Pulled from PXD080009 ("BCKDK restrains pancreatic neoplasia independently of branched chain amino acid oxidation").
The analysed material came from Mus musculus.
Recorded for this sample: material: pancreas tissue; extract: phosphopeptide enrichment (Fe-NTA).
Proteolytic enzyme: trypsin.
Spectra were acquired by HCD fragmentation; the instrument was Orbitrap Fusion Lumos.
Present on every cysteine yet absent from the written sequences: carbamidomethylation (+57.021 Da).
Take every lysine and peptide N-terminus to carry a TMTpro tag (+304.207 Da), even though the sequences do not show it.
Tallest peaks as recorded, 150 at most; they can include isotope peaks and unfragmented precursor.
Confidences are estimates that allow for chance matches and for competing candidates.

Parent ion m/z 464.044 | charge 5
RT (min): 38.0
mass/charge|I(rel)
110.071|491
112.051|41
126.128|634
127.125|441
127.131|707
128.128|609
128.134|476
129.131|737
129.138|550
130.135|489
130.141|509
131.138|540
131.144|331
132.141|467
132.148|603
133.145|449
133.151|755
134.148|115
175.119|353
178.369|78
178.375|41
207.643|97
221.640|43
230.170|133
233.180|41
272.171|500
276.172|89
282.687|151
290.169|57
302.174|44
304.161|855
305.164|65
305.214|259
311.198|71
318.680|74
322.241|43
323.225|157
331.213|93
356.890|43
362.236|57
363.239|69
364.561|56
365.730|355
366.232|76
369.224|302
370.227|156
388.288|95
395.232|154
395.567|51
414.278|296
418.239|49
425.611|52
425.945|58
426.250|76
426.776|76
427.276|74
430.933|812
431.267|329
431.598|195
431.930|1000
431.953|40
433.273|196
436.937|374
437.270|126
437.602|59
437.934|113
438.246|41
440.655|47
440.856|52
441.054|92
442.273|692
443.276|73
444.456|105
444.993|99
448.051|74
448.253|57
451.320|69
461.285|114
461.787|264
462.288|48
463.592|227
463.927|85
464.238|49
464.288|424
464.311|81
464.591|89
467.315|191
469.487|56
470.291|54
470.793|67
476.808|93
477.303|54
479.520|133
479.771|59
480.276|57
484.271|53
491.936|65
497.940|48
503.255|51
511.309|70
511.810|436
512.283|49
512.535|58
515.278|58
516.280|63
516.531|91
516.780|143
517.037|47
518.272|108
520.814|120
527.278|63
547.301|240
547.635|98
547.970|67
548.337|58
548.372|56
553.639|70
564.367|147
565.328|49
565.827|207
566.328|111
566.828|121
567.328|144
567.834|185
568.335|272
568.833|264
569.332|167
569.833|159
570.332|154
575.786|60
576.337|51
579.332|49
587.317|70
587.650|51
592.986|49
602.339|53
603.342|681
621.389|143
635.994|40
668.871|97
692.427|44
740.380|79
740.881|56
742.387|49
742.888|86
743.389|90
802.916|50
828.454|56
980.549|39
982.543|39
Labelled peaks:
175.12 y1 +R
304.16 y2 +E
426.25 y4^2 +KD
442.27 b1 +H
221.64 b1^2
579.33 b2 +H
290.17 b2^2
318.68 b3^2 +G
356.89 b4^3 +K
395.23 b5^3 +D
518.27 y6-H3PO4^2
575.79 y7-H3PO4^2
414.28 a1
110.07 imm. H
305.21 tag ion
126.13 reporter ion
127.13 reporter ion
127.13 reporter ion
128.13 reporter ion
128.13 reporter ion
129.13 reporter ion
129.14 reporter ion
130.14 reporter ion
130.14 reporter ion
131.14 reporter ion
131.14 reporter ion
132.14 reporter ion
132.15 reporter ion
133.15 reporter ion
133.15 reporter ion
134.15 reporter ion
305.16 y2 isotope
395.57 b5^3 isotope
443.28 b1 isotope
Potential peptides:
* HHGKDS(+79.97)DKDER [99%]
Modifications: phosphorylation on S6